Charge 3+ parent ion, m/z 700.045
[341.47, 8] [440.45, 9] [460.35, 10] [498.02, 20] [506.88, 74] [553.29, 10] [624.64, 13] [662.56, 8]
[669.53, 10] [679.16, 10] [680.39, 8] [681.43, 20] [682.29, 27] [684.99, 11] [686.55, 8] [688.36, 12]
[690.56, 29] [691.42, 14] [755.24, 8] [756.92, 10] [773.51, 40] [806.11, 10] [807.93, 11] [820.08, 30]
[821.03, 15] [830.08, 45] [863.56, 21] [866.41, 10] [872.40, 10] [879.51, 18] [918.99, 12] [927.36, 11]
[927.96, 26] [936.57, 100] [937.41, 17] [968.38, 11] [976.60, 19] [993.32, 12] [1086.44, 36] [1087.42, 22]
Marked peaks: 460.35 = y4; 506.88 = y9(2+); 669.53 = y12(2+) +PID; 773.51 = y14(2+) +GE[+21.9819]; 830.08 = y15(2+) +I; 879.51 = y16(2+) +V; 936.57 = y17(2+) +N; 993.32 = y18(2+) +I; 662.56 = y18(3+); 440.45 = b4; 553.29 = b5 +I; 1086.44 = b10; 686.55 = b12(2+) +ER; 820.08 = b15(2+) +GPI; 918.99 = b17(2+) +PT; 976.60 = b18(2+) +D; 866.41 = y8-NH3; 1087.42 = b10+i
Call: IINVIGEPIDERGPIPTDK with a sodium ion in place of a proton (+21.982 Da) (unlocalised)
Reliability: 90%
Source protein: ATP synthase subunit beta (BEMITA_LOCUS2140, A0A9P0A2J4)
Protein's organism: Bemisia tabaci
Observed mass: 2097.113 Da

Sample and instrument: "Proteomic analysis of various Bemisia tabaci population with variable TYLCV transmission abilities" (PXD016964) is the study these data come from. Species of origin: Bemisia tabaci. Digestion protease: trypsin. Mass spectrometer used: LTQ Orbitrap Velos. Fragments were measured at unit resolution, so match them within 0.5 m/z.